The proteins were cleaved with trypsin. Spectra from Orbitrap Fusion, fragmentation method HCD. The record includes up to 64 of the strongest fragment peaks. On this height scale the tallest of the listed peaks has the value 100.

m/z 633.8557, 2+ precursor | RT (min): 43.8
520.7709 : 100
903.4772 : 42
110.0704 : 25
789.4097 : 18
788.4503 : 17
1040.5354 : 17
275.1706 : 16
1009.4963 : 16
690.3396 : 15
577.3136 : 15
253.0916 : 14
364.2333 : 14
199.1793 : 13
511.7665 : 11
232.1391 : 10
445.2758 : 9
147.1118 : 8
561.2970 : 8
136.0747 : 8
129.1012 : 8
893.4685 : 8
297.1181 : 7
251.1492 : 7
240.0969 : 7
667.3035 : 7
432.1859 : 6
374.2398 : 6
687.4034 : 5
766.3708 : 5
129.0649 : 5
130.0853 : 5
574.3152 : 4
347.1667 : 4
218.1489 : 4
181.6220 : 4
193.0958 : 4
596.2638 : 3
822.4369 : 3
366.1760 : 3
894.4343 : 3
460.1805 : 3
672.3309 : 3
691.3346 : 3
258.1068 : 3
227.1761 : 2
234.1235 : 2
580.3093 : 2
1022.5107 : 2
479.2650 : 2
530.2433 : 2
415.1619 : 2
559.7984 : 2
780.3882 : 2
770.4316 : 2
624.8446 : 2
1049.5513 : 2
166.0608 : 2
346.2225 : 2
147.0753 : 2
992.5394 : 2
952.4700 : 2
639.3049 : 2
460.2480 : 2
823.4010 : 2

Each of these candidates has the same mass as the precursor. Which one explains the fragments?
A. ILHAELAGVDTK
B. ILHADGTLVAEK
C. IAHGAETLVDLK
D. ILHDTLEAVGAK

D, ILHDTLEAVGAK. b and y ion matches: 7 for A, 7 for B, 2 for C and 20 for D.

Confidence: 0.99
Marked peaks: 520.7709 -> y10^2, 903.4772 -> y9, 110.0704 -> Imm-H, 788.4503 -> y8, 1040.5354 -> y10, 275.1706 -> y3, 577.3136 -> y11^2, 253.0916 -> HD internal, 364.2333 -> b3, 199.1793 -> a2, 511.7665 -> y10-H2O^2, 445.2758 -> y5, 147.1118 -> y1, 129.1012 -> y1-H2O, 893.4685 -> b8, 251.1492 -> LH internal, 374.2398 -> y4, 687.4034 -> y7, 129.0649 -> GA internal, 130.0853 -> y1-NH3, 574.3152 -> y6, 218.1489 -> y2, 822.4369 -> b7, 366.1760 -> LHD internal, 227.1761 -> b2, 580.3093 -> b5, 479.2650 -> b4, 770.4316 -> y8-H2O, 624.8446 -> p-H2O^2, 1049.5513 -> b10, 346.2225 -> b3-H2O, 992.5394 -> b9